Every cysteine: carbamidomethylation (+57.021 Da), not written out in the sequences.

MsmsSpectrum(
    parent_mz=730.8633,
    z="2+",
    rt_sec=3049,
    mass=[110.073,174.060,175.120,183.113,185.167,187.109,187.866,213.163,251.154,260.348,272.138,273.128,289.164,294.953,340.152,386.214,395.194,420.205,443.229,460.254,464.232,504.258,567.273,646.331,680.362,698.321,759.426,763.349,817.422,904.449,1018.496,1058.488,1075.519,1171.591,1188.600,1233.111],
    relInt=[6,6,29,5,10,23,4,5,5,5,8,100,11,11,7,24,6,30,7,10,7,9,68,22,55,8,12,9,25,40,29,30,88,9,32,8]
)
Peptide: (+42.01)-MVLGNSHLFMNR - very high
Modified residues: acetylation on the N-terminus; Formula: C63H101N19O17S2; Theoretical neutral mass: 1459.7064 Da; Mass error: +3.8 ppm; Share of listed intensity explained: 79%; Organism: Homo sapiens; Order not shown by the fragments: none
Fragment assignments: y1 175.120, y2 289.164, y3 420.205, y4 567.273, y5 680.362, y6 817.422, y7 904.449, y8 1018.496, y9 1075.519, y10 1188.600, b1 174.060, b2 273.128, b3 386.214, y2-NH3 272.138, y9-NH3 1058.488, int(VL-CO) 185.167, int(VL) 213.163, int(HL) 251.154, imm(H) 110.073

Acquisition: Organism(s): Homo sapiens. Fragmentation = HCD.